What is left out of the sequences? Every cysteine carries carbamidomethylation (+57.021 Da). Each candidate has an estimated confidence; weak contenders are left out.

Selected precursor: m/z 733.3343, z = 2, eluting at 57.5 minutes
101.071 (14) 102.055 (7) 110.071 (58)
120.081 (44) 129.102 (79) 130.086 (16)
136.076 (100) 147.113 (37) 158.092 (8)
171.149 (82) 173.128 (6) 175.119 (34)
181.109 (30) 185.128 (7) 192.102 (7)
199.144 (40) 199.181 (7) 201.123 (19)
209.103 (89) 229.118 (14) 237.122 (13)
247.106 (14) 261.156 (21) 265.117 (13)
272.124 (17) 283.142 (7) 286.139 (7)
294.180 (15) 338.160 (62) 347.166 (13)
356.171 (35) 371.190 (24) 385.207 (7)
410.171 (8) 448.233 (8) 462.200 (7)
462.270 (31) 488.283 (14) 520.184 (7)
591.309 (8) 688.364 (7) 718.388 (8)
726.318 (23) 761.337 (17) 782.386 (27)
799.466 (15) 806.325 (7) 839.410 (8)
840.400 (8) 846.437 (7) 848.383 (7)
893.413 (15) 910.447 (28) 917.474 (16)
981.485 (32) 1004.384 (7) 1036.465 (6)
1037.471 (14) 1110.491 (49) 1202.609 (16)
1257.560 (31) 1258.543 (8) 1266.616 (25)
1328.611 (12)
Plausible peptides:
* HAFPCFDEPAFK: 0.99
Mods: only the fixed ones
Theoretical neutral mass: 1464.6496 Da
Precursor mass error: +3.0 ppm
Intensity explained: 43%
Taxon: Nasonia vitripennis
Observed mass: 1464.654 Da
Order taken from the database: H1-A2, P4-D7, P9-A10
Peak annotations: immonium E 102.06, immonium H 110.07, immonium F 120.08, y1-H2O+ 129.10, y1-NH3+ 130.09, y1+ 147.11, a2+ 181.11, b2+ 209.10, y2+ 294.18, b3-H2O+ 338.16, b3+ 356.17, y4+ 462.27, internal PCFD 520.18, y5+ 591.31, b8+ 1004.38, y9+ 1110.49, y10+ 1257.56
Probably mixed in: VVGDLAQFM[Oxidation]VQNK (2+), giving b2+ 199.14, y2+ 261.16, b4+ 371.19, y4+ 488.28, y6+ 782.39, y7+ 910.45, y8+ 981.49, y11+ 1266.62

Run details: The sample under study is from Nasonia vitripennis. Peptides were produced with trypsin as the protease. Analysis was carried out on Q Exactive HF.